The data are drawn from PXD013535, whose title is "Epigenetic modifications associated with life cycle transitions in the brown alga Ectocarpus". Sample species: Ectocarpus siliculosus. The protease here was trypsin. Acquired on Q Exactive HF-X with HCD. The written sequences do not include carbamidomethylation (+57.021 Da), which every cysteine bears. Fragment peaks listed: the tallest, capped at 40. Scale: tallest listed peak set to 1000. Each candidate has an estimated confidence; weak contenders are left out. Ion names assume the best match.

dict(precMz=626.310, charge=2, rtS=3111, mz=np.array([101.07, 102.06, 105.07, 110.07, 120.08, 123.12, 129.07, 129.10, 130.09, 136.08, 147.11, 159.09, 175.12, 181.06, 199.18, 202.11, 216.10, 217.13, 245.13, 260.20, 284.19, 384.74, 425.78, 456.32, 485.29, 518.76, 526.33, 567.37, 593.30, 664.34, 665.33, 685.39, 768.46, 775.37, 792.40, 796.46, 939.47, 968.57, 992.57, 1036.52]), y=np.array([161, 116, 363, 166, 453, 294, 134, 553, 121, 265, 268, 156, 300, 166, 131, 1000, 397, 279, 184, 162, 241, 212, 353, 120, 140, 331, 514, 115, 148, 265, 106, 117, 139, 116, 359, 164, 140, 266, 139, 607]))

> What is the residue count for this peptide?
11 residues long.

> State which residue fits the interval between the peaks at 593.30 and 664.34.
Measured gap 71.04 versus residue mass 71.04: a match to alanine (A).

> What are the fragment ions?
mz,ion
101.07,imm. Q
102.06,imm. E
120.08,imm. F
175.12,y1
216.10,b2
518.76,y9²⁺
593.30,y5
664.34,y6
775.37,y7-NH3
792.40,y7
939.47,y8
1036.52,y9

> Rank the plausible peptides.
SQPFQAFAAER - 99%

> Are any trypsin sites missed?
No missed cleavages.

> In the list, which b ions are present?
b2.

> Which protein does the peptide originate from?
Pyrophosphate--fructose 6-phosphate 1-phosphotransferase (Esi_0286_0022, D7FV23), residues 510 to 520.

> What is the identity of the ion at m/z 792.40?
m/z 792.40 is due to y7, that is, the last 7 residues (QAFAAER), charge 1+.